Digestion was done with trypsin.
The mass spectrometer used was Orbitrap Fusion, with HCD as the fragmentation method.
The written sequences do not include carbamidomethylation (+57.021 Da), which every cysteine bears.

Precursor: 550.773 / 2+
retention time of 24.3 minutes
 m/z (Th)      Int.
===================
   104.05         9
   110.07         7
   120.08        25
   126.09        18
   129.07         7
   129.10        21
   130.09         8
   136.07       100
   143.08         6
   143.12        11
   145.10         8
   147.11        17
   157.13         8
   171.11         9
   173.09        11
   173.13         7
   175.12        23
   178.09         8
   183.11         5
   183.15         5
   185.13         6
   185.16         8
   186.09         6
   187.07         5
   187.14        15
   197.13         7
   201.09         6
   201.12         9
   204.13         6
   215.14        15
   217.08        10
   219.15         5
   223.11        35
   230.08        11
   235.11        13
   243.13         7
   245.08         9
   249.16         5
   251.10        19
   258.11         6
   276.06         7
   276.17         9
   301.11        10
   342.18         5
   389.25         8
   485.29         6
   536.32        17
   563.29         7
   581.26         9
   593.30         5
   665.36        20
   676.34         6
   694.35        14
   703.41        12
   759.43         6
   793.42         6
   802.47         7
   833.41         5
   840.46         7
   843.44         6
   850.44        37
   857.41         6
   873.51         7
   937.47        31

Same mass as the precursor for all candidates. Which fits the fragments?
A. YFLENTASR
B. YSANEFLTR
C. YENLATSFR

Option: B; peptide: YSANEFLTR. b and y ions matched in the spectrum: 2 for A, 8 for B and 2 for C.

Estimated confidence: 0.99
Matched peaks: {"136.07": "Y immonium", "850.44": "y7", "223.11": "a2", "937.47": "y8", "120.08": "F immonium", "175.12": "y1", "665.36": "y5", "251.10": "b2", "536.32": "y4", "187.14": "int. LT-CO", "215.14": "int. LT", "276.17": "y2", "389.25": "y3", "197.13": "int. LT-H2O", "186.09": "int. AN", "833.41": "y7-NH3"}